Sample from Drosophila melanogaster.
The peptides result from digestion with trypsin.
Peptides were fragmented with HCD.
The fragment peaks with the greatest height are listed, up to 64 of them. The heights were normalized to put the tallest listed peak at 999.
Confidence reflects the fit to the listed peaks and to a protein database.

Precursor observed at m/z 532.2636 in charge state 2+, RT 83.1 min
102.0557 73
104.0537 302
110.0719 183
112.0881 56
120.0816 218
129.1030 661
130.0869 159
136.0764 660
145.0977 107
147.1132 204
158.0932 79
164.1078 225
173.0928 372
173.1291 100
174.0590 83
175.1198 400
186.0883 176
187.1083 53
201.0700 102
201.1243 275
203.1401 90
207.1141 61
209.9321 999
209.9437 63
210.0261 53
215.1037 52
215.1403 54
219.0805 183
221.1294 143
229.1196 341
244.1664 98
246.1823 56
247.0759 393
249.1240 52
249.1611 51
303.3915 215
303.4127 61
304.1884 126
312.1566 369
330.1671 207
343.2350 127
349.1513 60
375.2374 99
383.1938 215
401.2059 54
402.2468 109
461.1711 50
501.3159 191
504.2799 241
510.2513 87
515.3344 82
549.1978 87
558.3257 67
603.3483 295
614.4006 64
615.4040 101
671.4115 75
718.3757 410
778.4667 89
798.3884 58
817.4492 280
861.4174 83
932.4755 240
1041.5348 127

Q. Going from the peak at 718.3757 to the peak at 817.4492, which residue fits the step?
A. Spacing 99.0735 -> valine (V), residue mass 99.0684.

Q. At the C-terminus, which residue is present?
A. The residue is arginine (R).

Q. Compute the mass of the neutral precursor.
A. 1062.513 Da. Working: subtract the proton mass 1.00728 from the m/z, then multiply by 2.

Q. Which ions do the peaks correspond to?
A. y1 (175.12); y3 (375.24); y4 (504.28); y5 (603.35); y6 (718.38); y7 (817.45); y8 (932.48); b2 (247.08); b4 (461.17); y1-NH3 (158.09); a2 (219.08); int(EIS-H2O) (312.16); int(EIS) (330.17); E immonium (102.06); M immonium (104.05); R-NH3 immonium (112.09)

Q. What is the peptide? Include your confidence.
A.
- MDVDVEISR (confidence 90%)

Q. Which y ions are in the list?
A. y1, y3, y4, y5, y6, y7 and y8.

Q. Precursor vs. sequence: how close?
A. m/z (calc) = 532.2581; error = +10.4 ppm.

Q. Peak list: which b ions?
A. b2 and b4.

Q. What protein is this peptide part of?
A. Apolipophorins (apolpp, Q9V496), residues 1271 to 1279.